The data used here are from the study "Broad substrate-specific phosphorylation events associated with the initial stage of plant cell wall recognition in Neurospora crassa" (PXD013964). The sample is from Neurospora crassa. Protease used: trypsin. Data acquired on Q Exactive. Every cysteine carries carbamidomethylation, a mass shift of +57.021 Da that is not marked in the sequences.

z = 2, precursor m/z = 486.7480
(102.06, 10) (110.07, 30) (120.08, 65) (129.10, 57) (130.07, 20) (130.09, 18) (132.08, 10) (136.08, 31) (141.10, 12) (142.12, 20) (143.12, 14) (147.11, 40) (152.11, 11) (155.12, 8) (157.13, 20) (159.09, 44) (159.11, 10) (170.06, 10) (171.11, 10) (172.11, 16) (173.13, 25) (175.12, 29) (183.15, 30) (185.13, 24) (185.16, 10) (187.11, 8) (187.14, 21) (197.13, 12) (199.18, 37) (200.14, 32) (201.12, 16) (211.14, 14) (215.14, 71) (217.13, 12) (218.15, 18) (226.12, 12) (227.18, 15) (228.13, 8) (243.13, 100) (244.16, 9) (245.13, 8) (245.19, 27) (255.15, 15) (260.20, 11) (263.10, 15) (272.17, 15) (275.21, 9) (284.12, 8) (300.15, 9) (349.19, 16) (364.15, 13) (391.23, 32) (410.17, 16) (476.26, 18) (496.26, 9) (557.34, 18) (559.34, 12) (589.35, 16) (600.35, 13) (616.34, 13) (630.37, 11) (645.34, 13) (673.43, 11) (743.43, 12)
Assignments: {"Imm-F": 120.08, "y1-H2O": 129.10, "y1-NH3": 130.09, "y1": 147.11, "a2": 187.14, "b2-H2O": 197.13, "y2-H2O": 200.14, "y2-NH3": 201.12, "b2": 215.14, "y2": 218.15, "y3": 349.19, "int TDF": 364.15, "int DFF": 410.17, "y4": 496.26}
Putative peptide: LTDFFMAK (0.99)
Calculated monoisotopic mass: 971.4786 Da; Precursor mass error: +2.9 ppm; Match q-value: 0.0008; Protein: Ribonuclease H2 subunit A (rnh-201, Q9P5X8); Protein positions: 286-293; Protein's organism: Neurospora crassa